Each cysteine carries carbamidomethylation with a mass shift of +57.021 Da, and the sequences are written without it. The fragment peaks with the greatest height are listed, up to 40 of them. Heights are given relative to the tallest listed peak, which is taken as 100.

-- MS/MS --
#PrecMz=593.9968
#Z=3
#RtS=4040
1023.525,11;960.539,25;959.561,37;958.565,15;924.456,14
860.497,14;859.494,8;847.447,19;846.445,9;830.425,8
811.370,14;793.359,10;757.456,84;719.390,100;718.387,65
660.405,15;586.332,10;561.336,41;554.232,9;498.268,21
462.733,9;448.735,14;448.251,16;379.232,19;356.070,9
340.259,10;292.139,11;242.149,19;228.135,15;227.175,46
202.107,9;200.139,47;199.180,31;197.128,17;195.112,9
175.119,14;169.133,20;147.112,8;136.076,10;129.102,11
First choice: [Delta:H(2)C(2)]-AGHFDKEIVPVLVSSR
P(correct): 0.80
Runners-up: something unlisted [0.20]
Neutral mass: 1778.969 Da
Assigned peaks: y7 757.456 | y5 561.336 | y7²⁺ 379.232 | y4 448.251 | y6 660.405 | b8 924.456 | y1 175.119 | b7 811.370 | b9 1023.525 | b3 292.139 | b7-H2O 793.359 | b8²⁺ 462.733 | b5 554.232

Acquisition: The sample was prepared from Mus musculus. Experimental condition: strain: C57BL/6; material: jejunum enterocytes. Cleaved with trypsin. The data were collected using HCD fragmentation.